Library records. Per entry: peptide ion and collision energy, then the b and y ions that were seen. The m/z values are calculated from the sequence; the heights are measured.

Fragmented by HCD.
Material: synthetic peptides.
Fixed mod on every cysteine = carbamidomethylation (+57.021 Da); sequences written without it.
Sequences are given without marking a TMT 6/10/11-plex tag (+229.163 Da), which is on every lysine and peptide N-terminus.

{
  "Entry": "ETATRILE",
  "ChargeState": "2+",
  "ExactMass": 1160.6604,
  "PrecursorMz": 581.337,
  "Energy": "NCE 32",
  "peakList": [[148.060,169,"y(1)"],[261.145,292,"y(2)"],[359.213,415,"b(1)"],[394.727,891,"b(5)++"],[451.269,522,"b(6)++"],[460.260,292,"b(2)"],[507.811,999,"b(7)++"],[531.298,522,"b(3)"],[631.377,123,"y(5)"],[632.345,353,"b(4)"],[702.414,184,"y(6)"],[803.462,692,"y(7)"]]
}

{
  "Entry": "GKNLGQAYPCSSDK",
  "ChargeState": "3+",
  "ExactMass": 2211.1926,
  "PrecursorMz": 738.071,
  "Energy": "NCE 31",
  "peakList": [[376.276,222,"y(1)"],[379.750,37,"b(3)++"],[436.292,37,"b(4)++"],[461.729,314,"y(6)++"],[464.803,37,"b(5)++"],[491.303,37,"y(2)"],[528.832,296,"b(6)++"],[543.260,92,"y(7)++"],[564.351,647,"b(7)++"],[578.335,55,"y(3)"],[645.882,999,"b(8)++"],[665.367,130,"y(4)"],[774.424,55,"b(10)++"],[817.940,19,"b(11)++"],[825.397,92,"y(5)"],[918.969,92,"b(13)++"],[922.450,796,"y(6)"],[1056.657,55,"b(6)"],[1085.513,92,"y(7)"],[1127.694,111,"b(7)"],[1156.551,55,"y(8)"],[1290.757,166,"b(8)"]]
}

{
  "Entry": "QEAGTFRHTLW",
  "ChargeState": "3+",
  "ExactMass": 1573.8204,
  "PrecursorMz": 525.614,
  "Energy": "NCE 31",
  "peakList": [[120.081,36,"F immonium"],[205.097,445,"y(1)"],[318.181,108,"y(2)"],[358.229,84,"b(1)"],[487.271,253,"b(2)"],[510.277,361,"b(7)++"],[544.785,12,"y(9)++"],[556.288,48,"y(4)"],[558.308,84,"b(3)"],[578.807,710,"b(8)++"],[615.330,421,"b(4)"],[629.331,927,"b(9)++"],[685.873,999,"b(10)++"],[712.389,48,"y(5)"],[716.378,84,"b(5)"],[859.457,72,"y(6)"],[863.446,24,"b(6)"],[960.505,36,"y(7)"],[1017.526,60,"y(8)"],[1019.547,36,"b(7)"]]
}

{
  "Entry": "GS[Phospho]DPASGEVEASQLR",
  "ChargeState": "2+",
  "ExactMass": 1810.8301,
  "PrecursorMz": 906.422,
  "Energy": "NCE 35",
  "peakList": [[175.119,280,"y(1)"],[287.192,130,"b(1)"],[288.203,40,"y(2)"],[416.262,40,"y(3)"],[454.190,80,"b(2)"],[503.294,40,"y(4)"],[569.217,470,"b(3)"],[574.331,210,"y(5)"],[703.373,30,"y(6)"],[737.307,30,"b(5)"],[802.442,120,"y(7)"],[931.484,30,"y(8)"],[988.506,70,"y(9)"],[1010.403,50,"b(8)"],[1075.538,100,"y(10)"],[1109.471,30,"b(9)"],[1146.575,30,"y(11)"],[1238.514,20,"b(10)"],[1243.628,999,"y(12)"],[1358.655,60,"y(13)"]]
}

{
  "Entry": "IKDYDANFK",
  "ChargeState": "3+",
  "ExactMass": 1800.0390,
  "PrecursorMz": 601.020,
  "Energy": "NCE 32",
  "peakList": [[343.254,50,"b(1)"],[350.760,40,"b(2)++"],[376.276,160,"y(1)"],[408.273,829,"b(3)++"],[489.805,80,"b(4)++"],[523.344,120,"y(2)"],[547.318,909,"b(5)++"],[582.837,140,"b(6)++"],[637.387,100,"y(3)"],[639.858,200,"b(7)++"],[708.424,390,"y(4)"],[713.393,80,"b(8)++"],[729.903,140,"y(8)++"],[823.451,999,"y(5)"],[986.514,260,"y(6)"],[1093.629,50,"b(5)"],[1101.541,40,"y(7)"],[1278.709,20,"b(7)"]]
}

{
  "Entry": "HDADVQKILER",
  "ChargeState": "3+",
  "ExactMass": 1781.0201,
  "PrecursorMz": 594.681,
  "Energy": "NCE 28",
  "peakList": [[175.119,627,"y(1)"],[241.632,32,"b(2)++"],[277.150,21,"b(3)++"],[304.162,53,"y(2)"],[334.664,170,"b(4)++"],[367.229,149,"b(1)"],[384.198,42,"b(5)++"],[417.246,74,"y(3)"],[444.297,32,"y(5)++"],[448.227,53,"b(6)++"],[482.256,383,"b(2)"],[508.327,42,"y(6)++"],[530.330,64,"y(4)"],[553.293,53,"b(3)"],[557.861,999,"y(7)++"],[615.374,42,"y(8)++"],[626.856,383,"b(7)++"],[650.893,500,"y(9)++"],[668.320,701,"b(4)"],[683.398,234,"b(8)++"],[708.406,266,"y(10)++"],[739.940,159,"b(9)++"],[767.389,106,"b(5)"],[804.461,425,"b(10)++"],[887.588,42,"y(5)"],[895.447,74,"b(6)"],[1015.646,42,"y(6)"],[1114.715,64,"y(7)"],[1229.741,21,"y(8)"],[1300.779,42,"y(9)"],[1415.806,96,"y(10)"]]
}

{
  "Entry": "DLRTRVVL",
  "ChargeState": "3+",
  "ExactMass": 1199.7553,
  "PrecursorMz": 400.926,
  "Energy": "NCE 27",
  "peakList": [[132.102,20,"y(1)"],[345.197,519,"b(1)"],[372.248,140,"y(6)++"],[428.790,999,"y(7)++"],[587.388,10,"y(5)"]]
}

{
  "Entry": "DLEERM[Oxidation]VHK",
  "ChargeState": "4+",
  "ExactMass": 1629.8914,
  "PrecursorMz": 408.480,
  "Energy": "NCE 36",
  "peakList": [[257.171,290,"y(2)++"],[305.851,10,"y(5)+++"],[306.705,20,"y(3)++"],[345.197,500,"b(1)"],[348.866,40,"y(6)+++"],[376.276,999,"y(1)"],[380.223,10,"y(4)++"],[429.574,20,"y(8)+++"],[436.737,460,"b(5)++"],[458.281,260,"b(2)"],[510.255,110,"b(6)++"],[513.335,190,"y(2)"],[522.795,20,"y(6)++"],[559.789,30,"b(7)++"],[587.324,300,"b(3)"],[716.366,60,"b(4)"],[872.468,10,"b(5)"]]
}

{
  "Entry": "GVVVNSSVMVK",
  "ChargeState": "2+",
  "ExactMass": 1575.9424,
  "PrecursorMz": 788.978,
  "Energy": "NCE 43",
  "peakList": [[287.192,549,"b(1)"],[376.276,619,"y(1)"],[386.260,999,"b(2)"],[475.344,260,"y(2)"],[485.328,799,"b(3)"],[584.397,320,"b(4)"],[606.385,250,"y(3)"],[698.440,190,"b(5)"],[705.453,80,"y(4)"],[785.472,120,"b(6)"],[792.485,70,"y(5)"],[872.504,180,"b(7)"],[879.517,70,"y(6)"],[971.572,100,"b(8)"],[993.560,80,"y(7)"],[1092.628,60,"y(8)"],[1102.613,70,"b(9)"],[1191.697,20,"y(9)"],[1201.681,30,"b(10)"]]
}